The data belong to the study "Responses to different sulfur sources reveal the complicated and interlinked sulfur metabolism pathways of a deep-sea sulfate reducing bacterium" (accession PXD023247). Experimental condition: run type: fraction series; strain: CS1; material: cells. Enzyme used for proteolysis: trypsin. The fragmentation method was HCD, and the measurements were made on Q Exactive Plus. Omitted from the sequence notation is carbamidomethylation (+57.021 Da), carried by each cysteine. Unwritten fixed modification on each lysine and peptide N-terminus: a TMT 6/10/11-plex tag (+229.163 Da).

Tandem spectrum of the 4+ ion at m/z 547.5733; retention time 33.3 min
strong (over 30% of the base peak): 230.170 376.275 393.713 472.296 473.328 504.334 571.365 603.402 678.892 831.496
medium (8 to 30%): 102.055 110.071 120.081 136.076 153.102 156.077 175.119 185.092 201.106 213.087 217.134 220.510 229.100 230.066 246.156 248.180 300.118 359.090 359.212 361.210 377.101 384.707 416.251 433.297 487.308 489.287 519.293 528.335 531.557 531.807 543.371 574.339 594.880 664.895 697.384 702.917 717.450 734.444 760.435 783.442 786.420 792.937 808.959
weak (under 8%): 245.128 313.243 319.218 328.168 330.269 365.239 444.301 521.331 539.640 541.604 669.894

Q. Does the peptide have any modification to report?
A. No reportable modification.

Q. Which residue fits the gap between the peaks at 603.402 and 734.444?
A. The distance between the peaks is 131.042, which fits the residue mass of methionine (M), 131.040.

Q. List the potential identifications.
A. ELVPDSEKPMVQK, probability 99%

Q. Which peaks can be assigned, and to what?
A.
  102.06 imm. E
  185.09 PD-CO internal
  201.11 PM-CO internal
  213.09 PD internal
  229.10 PM internal
  230.17 whole tag
  300.12 PDS internal
  328.17 PMV internal
  359.21 b1
  376.28 y1
  416.25 y5++
  444.30 a2
  472.30 b2
  487.31 y2-NH3
  504.33 y2
  539.64 y10+++
  543.37 a3
  571.37 b3
  574.34 SEK internal
  594.88 y6++
  603.40 y3
  678.89 b8++
  702.92 y8++
  734.44 y4
  760.44 y9++
  783.44 b5
  786.42 PDSEK internal
  792.94 b10++
  808.96 y10++
  831.50 y5

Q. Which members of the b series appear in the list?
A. b1, b2, b3, b5, b8 and b10.

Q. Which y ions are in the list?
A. y1, y2, y3, y4, y5, y6, y8, y9 and y10.